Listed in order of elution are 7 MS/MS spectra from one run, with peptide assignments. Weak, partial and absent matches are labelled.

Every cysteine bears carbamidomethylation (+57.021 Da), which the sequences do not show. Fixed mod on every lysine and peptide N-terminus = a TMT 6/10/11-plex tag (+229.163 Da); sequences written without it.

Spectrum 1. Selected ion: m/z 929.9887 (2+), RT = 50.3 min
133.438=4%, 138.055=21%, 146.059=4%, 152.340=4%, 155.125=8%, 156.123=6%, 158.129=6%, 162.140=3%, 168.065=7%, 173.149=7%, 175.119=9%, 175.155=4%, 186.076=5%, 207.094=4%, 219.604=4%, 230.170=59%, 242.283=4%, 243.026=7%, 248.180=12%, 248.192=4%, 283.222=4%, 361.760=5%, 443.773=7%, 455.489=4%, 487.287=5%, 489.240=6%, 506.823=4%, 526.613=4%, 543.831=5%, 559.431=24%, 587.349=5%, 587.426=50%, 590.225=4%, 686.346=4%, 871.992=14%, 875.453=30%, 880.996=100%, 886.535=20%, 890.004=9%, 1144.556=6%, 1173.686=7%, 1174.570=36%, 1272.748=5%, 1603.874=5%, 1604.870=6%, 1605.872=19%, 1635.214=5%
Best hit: KPSDSLSVAS(ph)SSR (unlikely, 35%) / KPSDSLSVASS(ph)SR (unlikely, 35%) / KPSDSLSVASSS(ph)R (unlikely, 30%)
Labelled peaks under the best match: y1 175.12; intact tag 230.17; y5-H3PO4 489.24; b6^2+ 543.83; a1 559.43; b7^2+ 587.35; b1 587.43; y9-H3PO4 875.45; p-H3PO4^2+ 881.00; b4 886.54; b7 1173.69; y12-H3PO4 1174.57; b8 1272.75

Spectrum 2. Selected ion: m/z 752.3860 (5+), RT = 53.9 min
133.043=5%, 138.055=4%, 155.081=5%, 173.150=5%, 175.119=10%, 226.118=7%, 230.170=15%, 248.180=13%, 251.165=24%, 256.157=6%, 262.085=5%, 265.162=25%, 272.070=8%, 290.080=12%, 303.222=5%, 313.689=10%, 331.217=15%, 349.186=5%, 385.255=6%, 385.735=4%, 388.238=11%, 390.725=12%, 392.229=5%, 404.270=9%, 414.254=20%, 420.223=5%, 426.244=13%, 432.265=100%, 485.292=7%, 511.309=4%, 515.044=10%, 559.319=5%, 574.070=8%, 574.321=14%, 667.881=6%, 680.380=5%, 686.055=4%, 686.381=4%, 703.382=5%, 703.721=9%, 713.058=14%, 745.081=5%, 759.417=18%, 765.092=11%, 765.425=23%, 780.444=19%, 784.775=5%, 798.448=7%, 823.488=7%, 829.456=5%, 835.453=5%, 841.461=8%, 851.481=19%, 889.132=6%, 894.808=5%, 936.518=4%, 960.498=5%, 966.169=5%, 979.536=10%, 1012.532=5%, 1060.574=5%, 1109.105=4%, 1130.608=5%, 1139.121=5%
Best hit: TTPPPGAQCEVPAS(ph)PQRPSRPGALPEQTRPLR (likely, 65%) / TTPPPGAQCEVPASPQRPS(ph)RPGALPEQTRPLR (unlikely, 20%)
Labelled peaks under the best match: Imm-C(cam) 133.04; y1 175.12; int(PGA) 226.12; intact tag 230.17; a1 303.22; b1 331.22; int(PPPG) 349.19; y3 385.26; y6^2+ 385.74; a2 404.27; b2-H2O 414.25; int(PPPGA) 420.22; b2 432.27; b3-H2O 511.31; y12^2+ 667.88; y18^3+ 686.06; b6 780.44; a7 823.49; y15-NH3^2+ 829.46; b7 851.48; b8 979.54

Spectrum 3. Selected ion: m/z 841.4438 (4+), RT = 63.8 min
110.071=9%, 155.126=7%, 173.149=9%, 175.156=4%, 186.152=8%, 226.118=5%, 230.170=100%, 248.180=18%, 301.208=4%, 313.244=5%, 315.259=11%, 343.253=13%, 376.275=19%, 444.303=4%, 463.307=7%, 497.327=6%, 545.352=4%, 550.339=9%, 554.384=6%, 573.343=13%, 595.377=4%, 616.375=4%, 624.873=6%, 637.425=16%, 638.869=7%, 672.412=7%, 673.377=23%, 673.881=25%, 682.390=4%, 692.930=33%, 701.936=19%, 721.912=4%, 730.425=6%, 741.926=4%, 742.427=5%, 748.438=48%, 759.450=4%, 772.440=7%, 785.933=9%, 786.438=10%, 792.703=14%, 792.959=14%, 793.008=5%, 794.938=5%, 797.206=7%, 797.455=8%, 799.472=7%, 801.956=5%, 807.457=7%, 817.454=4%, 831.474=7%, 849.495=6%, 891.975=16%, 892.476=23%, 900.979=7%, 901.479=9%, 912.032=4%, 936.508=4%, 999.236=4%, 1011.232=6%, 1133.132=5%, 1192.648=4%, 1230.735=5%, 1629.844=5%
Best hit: ITEVSCKS(ph)PQPDPVKT(ph)PTSSK (confident, 98%)
Labelled peaks: intact tag 230.17; a1 315.26; b1 343.25; y1 376.28; b2 444.30; y2 463.31; a3 545.35; y3 550.34; int(PVK) 554.38; b3 573.34; b7^2+ 638.87; b4 672.41; b8-H3PO4^2+ 673.38; b8-H3PO4^2+ 13C 673.88; y9-H3PO4^2+ 692.93; b9-H3PO4^2+ 721.91; y5-H2O 730.43; y9^2+ 741.93; y9^2+ 13C 742.43; y5 748.44; b5 759.45; b10-H3PO4^2+ 785.93; b10-H3PO4^2+ 13C 786.44; y6-H3PO4 831.47; b12-H3PO4^2+ 891.98; b12-H3PO4^2+ 13C 892.48

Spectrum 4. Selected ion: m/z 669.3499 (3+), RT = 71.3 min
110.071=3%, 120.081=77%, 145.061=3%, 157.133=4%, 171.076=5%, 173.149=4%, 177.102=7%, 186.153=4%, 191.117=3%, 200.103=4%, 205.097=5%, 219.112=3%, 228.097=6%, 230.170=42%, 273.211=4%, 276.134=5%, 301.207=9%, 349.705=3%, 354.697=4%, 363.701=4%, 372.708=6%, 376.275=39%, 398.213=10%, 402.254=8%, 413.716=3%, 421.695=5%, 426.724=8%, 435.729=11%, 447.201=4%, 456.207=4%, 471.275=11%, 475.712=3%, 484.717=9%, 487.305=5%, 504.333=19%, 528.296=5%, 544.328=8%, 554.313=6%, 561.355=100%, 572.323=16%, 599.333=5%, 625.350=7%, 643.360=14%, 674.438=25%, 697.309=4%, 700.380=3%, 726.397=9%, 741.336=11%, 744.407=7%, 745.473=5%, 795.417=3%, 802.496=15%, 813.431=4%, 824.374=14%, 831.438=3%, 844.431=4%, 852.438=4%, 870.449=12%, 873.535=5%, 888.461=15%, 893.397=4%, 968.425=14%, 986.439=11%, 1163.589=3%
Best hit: ATS(ph)TATSGFAGAIGQK (likely, 70%) / ATST(ph)ATSGFAGAIGQK (unlikely, 25%)
Labelled peaks under the best match: Imm-F 120.08; int(SG) 145.06; int(GF-CO) 177.10; int(FA-CO) 191.12; int(AGA) 200.10; int(GF) 205.10; int(FA) 219.11; intact tag 230.17; a1 273.21; int(GFA) 276.13; b1 301.21; y1 376.28; b2 402.25; b3-H3PO4 471.28; y2-NH3 487.31; y2 504.33; y3-NH3 544.33; y3 561.36; b4-H3PO4 572.32; b5-H3PO4 643.36; y4 674.44; b5 741.34; b6-H3PO4 744.41; y5 745.47; y6 802.50; b6-H2O 824.37; b7-H3PO4 831.44; y7 873.54; b8-H3PO4 888.46; b8-H2O 968.43; b8 986.44; b11-H3PO4 1163.59

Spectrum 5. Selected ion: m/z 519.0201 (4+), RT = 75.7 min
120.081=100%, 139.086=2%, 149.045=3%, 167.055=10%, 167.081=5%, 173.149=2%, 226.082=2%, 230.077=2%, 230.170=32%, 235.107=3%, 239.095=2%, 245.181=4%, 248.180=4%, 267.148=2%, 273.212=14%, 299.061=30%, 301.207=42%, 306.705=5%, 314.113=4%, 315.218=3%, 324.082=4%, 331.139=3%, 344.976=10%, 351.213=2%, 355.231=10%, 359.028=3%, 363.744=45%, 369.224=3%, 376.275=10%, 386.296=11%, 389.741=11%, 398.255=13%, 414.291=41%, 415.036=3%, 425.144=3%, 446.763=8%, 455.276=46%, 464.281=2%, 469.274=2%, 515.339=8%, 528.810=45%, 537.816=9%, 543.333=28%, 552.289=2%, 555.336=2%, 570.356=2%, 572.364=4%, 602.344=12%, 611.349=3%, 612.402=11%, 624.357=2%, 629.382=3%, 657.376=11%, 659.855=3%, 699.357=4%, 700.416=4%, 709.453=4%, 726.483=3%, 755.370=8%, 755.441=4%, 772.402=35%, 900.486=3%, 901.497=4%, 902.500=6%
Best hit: ALENDFFNS(ph)PPRK (confident, 99%)
Labelled peaks: Imm-F 120.08; int(ND) 230.08; intact tag 230.17; a1 273.21; b1 301.21; y3-NH3^2+ 306.71; y3^2+ 315.22; int(PPR) 351.21; y4-NH3^2+ 355.23; y4^2+ 363.74; y1 376.28; a2 386.30; y5-H3PO4^2+ 398.26; b2 414.29; y6-H3PO4^2+ 455.28; a3 515.34; y7-H3PO4^2+ 528.81; b3 543.33; y8-H3PO4^2+ 602.34; y3-NH3 612.40; a4 629.38; b4 657.38; y9-H3PO4^2+ 659.86; y4-NH3 709.45; y4 726.48; b5-NH3 755.37; b5 772.40

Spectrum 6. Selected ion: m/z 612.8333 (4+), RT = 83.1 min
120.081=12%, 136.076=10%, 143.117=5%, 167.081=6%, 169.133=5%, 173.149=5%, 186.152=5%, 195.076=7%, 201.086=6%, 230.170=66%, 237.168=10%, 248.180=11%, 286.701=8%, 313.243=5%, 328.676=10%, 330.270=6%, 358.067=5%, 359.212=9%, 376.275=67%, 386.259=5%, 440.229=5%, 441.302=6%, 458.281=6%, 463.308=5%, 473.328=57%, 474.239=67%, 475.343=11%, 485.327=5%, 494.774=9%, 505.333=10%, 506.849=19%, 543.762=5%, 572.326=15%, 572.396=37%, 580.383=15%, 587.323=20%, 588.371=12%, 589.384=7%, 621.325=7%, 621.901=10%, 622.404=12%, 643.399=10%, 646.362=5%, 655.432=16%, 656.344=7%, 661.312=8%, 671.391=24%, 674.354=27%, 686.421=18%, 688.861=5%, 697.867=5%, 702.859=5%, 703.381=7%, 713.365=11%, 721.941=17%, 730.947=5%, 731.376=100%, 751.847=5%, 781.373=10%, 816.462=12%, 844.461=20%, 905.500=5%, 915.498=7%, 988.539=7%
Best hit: EDLSGIAEM(ox)FKT(ph)PVK (confident, 99%)
Labelled peaks: Imm-F 120.08; int(AE) 201.09; intact tag 230.17; y3^2+ 286.70; b1 359.21; y1 376.28; b2 474.24; y2 475.34; int(FK) 505.33; y5-H3PO4^2+ 506.85; y3 572.40; y6-H3PO4^2+ 580.38; b3 587.32; a4 646.36; y4-H3PO4 655.43; b4-H2O 656.34; b4 674.35; a5 703.38; b5-H2O 713.37; b5 731.38; a6 816.46; b6 844.46; b7 915.50

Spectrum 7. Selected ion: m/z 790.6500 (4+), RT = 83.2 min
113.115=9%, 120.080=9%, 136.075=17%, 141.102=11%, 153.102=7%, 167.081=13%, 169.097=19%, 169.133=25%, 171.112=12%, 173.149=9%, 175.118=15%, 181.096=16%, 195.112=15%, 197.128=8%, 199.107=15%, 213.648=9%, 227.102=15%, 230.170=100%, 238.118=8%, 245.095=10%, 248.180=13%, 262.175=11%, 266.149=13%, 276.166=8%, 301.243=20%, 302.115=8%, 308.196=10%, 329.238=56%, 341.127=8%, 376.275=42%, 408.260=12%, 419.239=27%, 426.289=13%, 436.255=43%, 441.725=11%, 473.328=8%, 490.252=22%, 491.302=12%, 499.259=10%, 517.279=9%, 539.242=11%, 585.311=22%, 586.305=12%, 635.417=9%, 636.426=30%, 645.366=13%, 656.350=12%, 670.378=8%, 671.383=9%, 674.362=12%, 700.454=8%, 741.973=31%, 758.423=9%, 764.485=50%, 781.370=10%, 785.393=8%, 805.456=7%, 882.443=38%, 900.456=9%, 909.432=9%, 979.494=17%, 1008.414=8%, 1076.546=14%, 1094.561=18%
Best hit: VPPLQPM(ox)GPTCPTPAPVPPPEAPS(ph)PFR (probable, 90%)
Labelled peaks: Imm-F 120.08; y1 175.12; intact tag 230.17; int(PAP) 266.15; a1 301.24; int(PM(ox)G) 302.12; int(PPL) 308.20; b1 329.24; y3 419.24; b2 426.29; int(PPLQ) 436.26; y8-H3PO4^2+ 441.73; y9-H3PO4^2+ 490.25; y9^2+ 539.24; y5-H3PO4 585.31; b4 636.43; y6-H3PO4 656.35; b5 764.49; y7-H3PO4 785.39; y8-H3PO4 882.44; y9-H3PO4 979.49; y10-H3PO4 1076.55

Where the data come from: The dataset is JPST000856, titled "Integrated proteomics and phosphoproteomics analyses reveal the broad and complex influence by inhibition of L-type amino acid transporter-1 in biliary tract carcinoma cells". The origin of the sample is Homo sapiens. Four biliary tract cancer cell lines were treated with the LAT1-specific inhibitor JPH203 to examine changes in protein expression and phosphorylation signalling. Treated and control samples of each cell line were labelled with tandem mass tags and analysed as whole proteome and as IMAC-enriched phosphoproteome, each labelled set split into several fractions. Conditions of this sample: strain: HuCCT1; material: biliary tract cancer cells; extract: IMAC phosphopeptide enrichment. For digestion, trypsin was used. Data were collected on Q Exactive.